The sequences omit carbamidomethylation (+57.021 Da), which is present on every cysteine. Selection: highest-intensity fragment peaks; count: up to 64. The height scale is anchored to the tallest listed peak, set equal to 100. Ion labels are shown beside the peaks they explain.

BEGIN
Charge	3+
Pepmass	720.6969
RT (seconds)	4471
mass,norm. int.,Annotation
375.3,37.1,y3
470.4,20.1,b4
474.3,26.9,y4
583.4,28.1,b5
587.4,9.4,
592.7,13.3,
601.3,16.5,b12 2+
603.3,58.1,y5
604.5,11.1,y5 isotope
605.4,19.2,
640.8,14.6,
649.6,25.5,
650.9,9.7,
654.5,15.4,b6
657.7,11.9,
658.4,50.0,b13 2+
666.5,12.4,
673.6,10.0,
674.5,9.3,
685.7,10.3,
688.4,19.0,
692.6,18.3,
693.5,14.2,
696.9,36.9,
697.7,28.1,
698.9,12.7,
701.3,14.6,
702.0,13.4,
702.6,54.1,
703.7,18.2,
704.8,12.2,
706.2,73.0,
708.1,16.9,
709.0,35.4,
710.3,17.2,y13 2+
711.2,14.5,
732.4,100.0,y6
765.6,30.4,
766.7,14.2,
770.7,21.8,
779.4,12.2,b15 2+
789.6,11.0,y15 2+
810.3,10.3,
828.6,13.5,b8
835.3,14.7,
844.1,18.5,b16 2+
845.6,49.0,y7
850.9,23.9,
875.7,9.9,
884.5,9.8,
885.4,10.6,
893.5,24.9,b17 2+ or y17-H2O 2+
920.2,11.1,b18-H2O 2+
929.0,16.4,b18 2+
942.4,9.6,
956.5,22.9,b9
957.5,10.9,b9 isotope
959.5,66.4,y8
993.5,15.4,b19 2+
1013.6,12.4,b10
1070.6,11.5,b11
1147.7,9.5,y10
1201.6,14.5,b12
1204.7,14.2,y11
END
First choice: KPMIIASSQGGMNIEEVAER, probability 0.99
Modified residues: none
Formula: C90H154N26O31S2
Calculated mass: 2159.0715 Da
Precursor mass error: -1.2 ppm
Explained intensity: 51%
Backbone bonds with an ion: 16 of 19
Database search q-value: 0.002
Protein's organism: Saccharomyces cerevisiae
Observed mass: 2159.069 Da
Residues the ladder does not order: K1-I4

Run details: Origin (species): Saccharomyces cerevisiae. The sample: material: mother cells; treatment: alpha-factor synchronization; time: one cell cycle after G1 release; fraction: fraction 6. Digested with trypsin. Measured on LTQ Orbitrap. Expect fragment mass errors of up to 0.5 m/z.